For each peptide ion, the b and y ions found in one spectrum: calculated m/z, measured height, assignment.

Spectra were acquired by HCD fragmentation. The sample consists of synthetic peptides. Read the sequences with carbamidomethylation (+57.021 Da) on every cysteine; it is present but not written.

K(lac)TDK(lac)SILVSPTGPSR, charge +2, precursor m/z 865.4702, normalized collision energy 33
175.119(15)(y1)  262.151(2)(y2)  302.171(14)(b2)  359.204(5)(y3)
416.225(8)(y4)  417.198(27)(b3)  614.326(44)(y6)  617.314(15)(b4)
701.358(100)(y7)  704.346(9)(b5)  800.426(58)(y8)  817.430(5)(b6)
913.510(83)(y9)  1026.594(35)(y10)  1113.626(57)(y11)  1313.742(11)(y12)
1428.769(28)(y13)  1529.817(12)(y14)

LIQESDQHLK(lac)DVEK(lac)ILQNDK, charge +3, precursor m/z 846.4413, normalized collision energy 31
147.113(32)(y1)  227.175(100)(b2)  262.140(23)(y2)  309.166(5)(y5^2)
355.234(23)(b3)  376.183(59)(y3)  465.766(9)(y7^2)  504.241(35)(y4)
617.325(55)(y5)  686.336(11)(b6)  690.344(12)(b11^2)  730.409(38)(y6)
793.935(7)(y12^2)  862.465(12)(y13^2)  904.457(8)(b14^2)  926.494(4)(y14^2)
930.525(24)(y7)  951.453(5)(b8)  984.008(8)(y15^2)  1027.524(25)(y16^2)
1059.568(27)(y8)  1064.537(14)(b9)  1092.045(50)(y17^2)  1138.592(21)(b18^2)
1156.074(25)(y18^2)  1158.636(12)(y9)  1212.616(18)(y19^2)  1273.663(19)(y10)
1473.780(14)(y11)  1478.749(8)(b12)  1586.864(10)(y12)  1607.791(4)(b13)
1723.922(10)(y13)  1807.907(3)(b14)  1851.981(1)(y14)

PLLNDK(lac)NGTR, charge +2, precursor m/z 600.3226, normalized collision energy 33
175.119(6)(y1)  211.144(55)(b2)  276.167(2)(y2)  324.228(7)(b3)
333.188(7)(y3)  438.271(3)(b4)  438.712(1)(y7^2)  447.231(9)(y4)
495.254(3)(y8^2)  551.796(1)(y9^2)  553.298(3)(b5)  647.347(27)(y5)
753.414(2)(b6)  762.374(20)(y6)  876.417(63)(y7)  989.501(100)(y8)
1102.585(34)(y9)

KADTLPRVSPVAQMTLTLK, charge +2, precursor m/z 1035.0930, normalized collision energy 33
147.113(22)(y1)  200.139(26)(b2)  260.197(11)(y2)  315.166(13)(b3)
361.245(63)(y3)  416.214(27)(b4)  529.298(34)(b5)  626.351(32)(b6)
798.432(30)(b15^2)  1443.835(100)(y13)  1595.857(15)(b15)

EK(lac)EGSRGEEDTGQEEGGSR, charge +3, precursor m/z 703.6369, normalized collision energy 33
376.194(50)(y4)  505.237(56)(y5)  634.279(93)(y6)  762.338(26)(y7)
819.359(53)(y8)  825.851(83)(y16^2)  890.372(100)(y17^2)  920.407(43)(y9)

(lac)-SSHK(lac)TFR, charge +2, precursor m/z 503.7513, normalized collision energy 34
160.060(4)(b1)  175.119(22)(y1)  312.179(1)(y4^2)  322.187(11)(y2)
343.161(1)(b5^2)  380.709(63)(y5^2)  384.151(15)(b3)  423.235(50)(y3)
424.225(26)(y6^2)  584.267(9)(b4)  623.351(100)(y4)  685.315(6)(b5)
760.410(34)(y5)  832.384(1)(b6)  847.442(18)(y6)

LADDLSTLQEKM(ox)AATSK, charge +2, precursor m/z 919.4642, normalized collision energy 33
147.113(31)(y1)  234.145(100)(y2)  406.230(78)(y4)  477.267(63)(y5)
528.266(6)(b5)  561.795(6)(y10^2)  681.334(33)(b12^2)  716.346(12)(b7)
716.853(8)(b13^2)  752.397(13)(y7)  829.430(10)(b8)  881.440(35)(y8)
957.489(11)(b9)  1086.531(21)(b10)  1310.662(47)(y12)  1361.662(12)(b12)
1432.699(6)(b13)  1604.784(3)(b15)

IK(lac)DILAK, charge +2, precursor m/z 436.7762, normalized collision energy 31
147.113(60)(y1)  218.150(48)(y2)  314.207(23)(b2)  331.234(16)(y3)
380.234(12)(y6^2)  429.234(54)(b3)  444.318(18)(y4)  542.318(30)(b4)
559.345(88)(y5)  655.403(7)(b5)  726.440(1)(b6)  759.461(100)(y6)

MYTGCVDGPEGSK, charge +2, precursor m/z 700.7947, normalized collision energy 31
147.113(36)(y1)  234.145(10)(y2)  291.166(21)(y3)  295.111(62)(b2)
345.159(3)(y7^2)  396.159(20)(b3)  420.209(3)(y4)  453.180(5)(b4)
474.708(8)(y9^2)  503.219(3)(y10^2)  517.262(24)(y5)  553.743(1)(y11^2)
574.283(87)(y6)  613.211(2)(b5)  635.274(7)(y12^2)  689.310(66)(y7)
712.279(1)(b6)  788.378(46)(y8)  827.306(1)(b7)  884.328(1)(b8)
948.409(28)(y9)  1005.431(64)(y10)  1106.478(100)(y11)  1269.542(8)(y12)

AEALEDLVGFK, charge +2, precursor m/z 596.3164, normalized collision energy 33
147.113(17)(y1)  201.087(100)(b2)  272.124(39)(b3)  294.181(8)(y2)
351.203(39)(y3)  385.208(9)(b4)  450.271(19)(y4)  514.251(3)(b5)
563.355(11)(y5)  678.382(25)(y6)  807.425(53)(y7)  920.509(33)(y8)
991.546(53)(y9)

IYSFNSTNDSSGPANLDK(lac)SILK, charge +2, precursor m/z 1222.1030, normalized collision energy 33
147.113(66)(y1)  260.197(36)(y2)  277.155(59)(b2)  364.187(58)(b3)
460.313(36)(y4)  511.255(34)(b4)  660.429(62)(y5)  775.456(62)(y6)
888.540(41)(y7)  1170.673(81)(y10)  1227.694(76)(y11)  1314.726(100)(y12)
1401.758(55)(y13)  1630.828(33)(y15)

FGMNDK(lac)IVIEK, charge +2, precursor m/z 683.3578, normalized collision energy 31
147.113(100)(y1)  205.097(52)(b2)  276.155(57)(y2)  336.138(5)(b3)
389.239(45)(y3)  458.771(1)(y7^2)  488.308(55)(y4)  489.242(6)(b8^2)
515.793(2)(y8^2)  545.784(9)(b9^2)  565.208(10)(b5)  581.313(2)(y9^2)
601.392(12)(y5)  765.324(3)(b6)  801.508(12)(y6)  916.535(24)(y7)
977.476(2)(b8)  1030.578(43)(y8)  1161.618(11)(y9)  1218.640(31)(y10)